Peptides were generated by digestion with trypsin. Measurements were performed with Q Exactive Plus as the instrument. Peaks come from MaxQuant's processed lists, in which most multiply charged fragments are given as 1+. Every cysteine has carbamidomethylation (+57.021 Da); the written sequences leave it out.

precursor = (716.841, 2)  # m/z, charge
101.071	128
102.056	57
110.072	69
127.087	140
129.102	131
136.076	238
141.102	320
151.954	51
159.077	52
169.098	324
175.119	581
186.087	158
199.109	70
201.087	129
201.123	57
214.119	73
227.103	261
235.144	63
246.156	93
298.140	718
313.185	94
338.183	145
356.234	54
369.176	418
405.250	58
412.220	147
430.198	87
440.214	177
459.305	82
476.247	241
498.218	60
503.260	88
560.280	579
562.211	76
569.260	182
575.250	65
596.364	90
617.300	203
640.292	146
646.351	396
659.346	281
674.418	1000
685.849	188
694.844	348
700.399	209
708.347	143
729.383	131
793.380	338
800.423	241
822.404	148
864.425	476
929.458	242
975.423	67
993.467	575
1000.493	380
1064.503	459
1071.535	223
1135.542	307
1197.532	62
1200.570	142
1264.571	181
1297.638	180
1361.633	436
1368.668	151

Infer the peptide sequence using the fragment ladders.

The precursor m/z of 716.841 at charge 2+ translates to a neutral mass of 1431.667 Da.

y-ion series, C-terminus onward, starting at 19.018 (water plus a proton):
y1 175.119: +156.101 = R
y ion 476.247: +301.128 = a stretch of undetermined residues
y ion 646.351: +170.104 = possibly A + V, or G + L/I
y ion 793.380: +147.029 = M(+15.99)
y ion 864.425: +71.045 = A
y ion 993.467: +129.042 = E
y ion 1064.503: +71.036 = A
y ion 1135.542: +71.039 = A
y ion 1264.571: +129.029 = E
y ion 1361.633: +97.062 = P
Mass difference, last y ion to MH+: 71.04 = A

b-ion series, N-terminus onward, starting at 1.007 (a proton):
b2 169.098: +168.091 = possibly A + P
b3 298.140: +129.042 = E
b4 369.176: +71.036 = A
b5 440.214: +71.038 = A
b6 569.260: +129.046 = E
b7 640.292: +71.032 = A

Reading, N- to C-terminus: APEAAEAM(ox)<170.104><301.128>R (unresolved stretches are given as masses).

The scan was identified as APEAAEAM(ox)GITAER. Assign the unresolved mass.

GI accounts for the 170.104 gap (calc. 170.106).
TAE accounts for the 301.128 gap (calc. 301.127).
Its calculated mass is 1431.666 Da, and the precursor gives 1431.667.

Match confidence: 0.99
Peak identities:
| m/z | ion |
|---|---|
| 102.056 | Imm-E |
| 141.102 | a2 |
| 169.098 | b2 |
| 175.119 | y1 |
| 199.109 | int. PE-28 |
| 201.087 | int. EA |
| 227.103 | int. PE |
| 298.140 | b3 |
| 369.176 | b4 |
| 412.220 | a5 |
| 440.214 | b5 |
| 476.247 | y4 |
| 498.218 | int. PEAAE |
| 569.260 | b6 |
| 640.292 | b7 |
| 646.351 | y6 |
| 793.380 | y7 |
| 800.423 | y8-64 |
| 864.425 | y8 |
| 993.467 | y9 |
| 1064.503 | y10 |
| 1135.542 | y11 |
| 1264.571 | y12 |
| 1297.638 | y13-64 |
| 1361.633 | y13 |